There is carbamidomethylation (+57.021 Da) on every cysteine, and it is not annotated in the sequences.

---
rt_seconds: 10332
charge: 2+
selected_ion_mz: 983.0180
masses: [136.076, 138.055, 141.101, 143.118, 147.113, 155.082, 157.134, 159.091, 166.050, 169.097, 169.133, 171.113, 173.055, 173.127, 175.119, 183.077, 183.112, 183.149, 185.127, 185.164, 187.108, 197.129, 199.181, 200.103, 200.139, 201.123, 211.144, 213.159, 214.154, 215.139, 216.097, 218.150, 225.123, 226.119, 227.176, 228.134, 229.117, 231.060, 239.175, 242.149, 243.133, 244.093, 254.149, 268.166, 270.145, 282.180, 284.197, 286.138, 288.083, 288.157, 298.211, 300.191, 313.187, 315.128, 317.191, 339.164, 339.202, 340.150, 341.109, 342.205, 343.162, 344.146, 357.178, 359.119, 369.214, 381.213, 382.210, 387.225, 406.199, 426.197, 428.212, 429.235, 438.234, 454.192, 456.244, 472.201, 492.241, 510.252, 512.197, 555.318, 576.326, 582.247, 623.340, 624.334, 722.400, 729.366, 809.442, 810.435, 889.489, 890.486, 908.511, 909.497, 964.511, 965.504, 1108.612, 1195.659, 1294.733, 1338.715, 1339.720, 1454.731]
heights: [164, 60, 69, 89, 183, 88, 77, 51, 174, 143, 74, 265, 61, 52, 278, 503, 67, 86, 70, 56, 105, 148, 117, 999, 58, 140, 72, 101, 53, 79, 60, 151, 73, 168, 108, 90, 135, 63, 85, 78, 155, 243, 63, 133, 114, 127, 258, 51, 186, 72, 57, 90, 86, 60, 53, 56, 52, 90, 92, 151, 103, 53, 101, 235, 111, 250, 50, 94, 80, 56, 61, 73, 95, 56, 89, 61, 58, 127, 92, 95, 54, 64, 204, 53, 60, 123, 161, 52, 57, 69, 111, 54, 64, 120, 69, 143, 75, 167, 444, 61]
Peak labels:
mz,ion
147.113,y1 +K
218.150,y2 +A
381.213,y3 +Y
510.252,y4 +E
623.340,y5 +L
722.400,y6 +V
809.442,y7 +S
908.511,y8 +V
1108.612,y10 +SI
1195.659,y11 +S
1294.733,y12 +V
200.103,b2 +AQ
313.187,b3 +L
428.212,b4 +D
200.139,y2-H2O
201.123,y2-NH3
492.241,y4-H2O
890.486,y8-H2O
183.077,b2-NH3
582.247,b6-H2O
228.134,int(GAV)
244.093,int(DGA)
270.145,int(SSI-H2O)
282.180,int(SIV-H2O)
288.083,int(DDG)
288.157,int(SSI)
300.191,int(SIV)
343.162,int(DGAV)
344.146,int(LDD)
357.178,int(QLD)
359.119,int(DDGA)
387.225,int(VSSI)
406.199,int(LEY)
429.235,int(SVLE)
472.201,int(QLDD)
136.076,immonium Y
Call: AQLDDGAVSSIVSVLEYAK 99%
PTMs: none | Molecular formula: C86H141N21O31 | Calculated mass: 1964.0102 Da | Precursor mass error: +5.7 ppm | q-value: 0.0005 | Source protein: Dynein-1-beta heavy chain, flagellar inner arm I1 complex (DHC10, Q9MBF8) | Protein positions: 252-270 | Organism: Chlamydomonas reinhardtii | Residues whose order the peaks leave open: A1-Q2, D5-A7, S10-I11

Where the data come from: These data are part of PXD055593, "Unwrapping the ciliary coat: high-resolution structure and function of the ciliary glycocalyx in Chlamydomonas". The biological material was derived from Chlamydomonas reinhardtii. The sample: strain: M32; genotype: wild type; material: isolated cilia. Cleaved with trypsin. The instrument was Q Exactive HF, and the fragmentation method was HCD.